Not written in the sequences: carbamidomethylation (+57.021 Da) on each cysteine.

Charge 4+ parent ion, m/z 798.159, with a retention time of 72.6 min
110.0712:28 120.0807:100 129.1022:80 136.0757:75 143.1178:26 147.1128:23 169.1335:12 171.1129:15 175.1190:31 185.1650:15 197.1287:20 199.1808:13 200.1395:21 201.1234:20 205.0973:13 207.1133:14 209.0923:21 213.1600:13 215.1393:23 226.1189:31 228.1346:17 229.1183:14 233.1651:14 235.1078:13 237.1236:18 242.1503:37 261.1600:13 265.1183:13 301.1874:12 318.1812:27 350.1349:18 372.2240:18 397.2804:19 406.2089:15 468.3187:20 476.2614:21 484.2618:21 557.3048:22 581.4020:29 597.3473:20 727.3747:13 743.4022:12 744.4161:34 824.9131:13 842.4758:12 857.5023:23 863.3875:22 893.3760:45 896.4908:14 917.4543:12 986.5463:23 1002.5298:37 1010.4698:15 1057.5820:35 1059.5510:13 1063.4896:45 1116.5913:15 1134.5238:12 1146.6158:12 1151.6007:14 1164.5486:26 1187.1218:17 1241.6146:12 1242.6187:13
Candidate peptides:
1. NKYTYFAAIAQREGYDQIAELFLHTAR (0.90)
Formula: C146H217N39O42 | Theoretical neutral mass: 3188.6043 Da | Share of listed intensity explained: 34% | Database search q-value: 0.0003 | Precursor neutral mass: 3188.607 Da | Order taken from the database: N1-Y3, T4-F6, A8-I9, A10-I18, H24-A26
Explained peaks:
m/z 175.1190: y1
m/z 484.2618: y4
m/z 597.3473: y5
m/z 744.4161: y6
m/z 857.5023: y7
m/z 986.5463: y8
m/z 1057.5820: y9
m/z 1059.5510: y18++
m/z 1151.6007: y20++
m/z 1187.1218: y21++
m/z 406.2089: b3
m/z 226.1189: b2-NH3
m/z 350.1349: int(EGY)
m/z 110.0712: imm. H
m/z 120.0807: imm. F
m/z 136.0757: imm. Y
Likely also present: GFIITSIFDNDPQK [z=2] - y1 147.1128, b2 205.0973, b3 318.1812, y3 372.2240, y7 863.3875, y10 1164.5486

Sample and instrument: The protein sample was treated with trypsin for digestion. The instrument in this experiment was Orbitrap Exploris 480; ions were fragmented by HCD.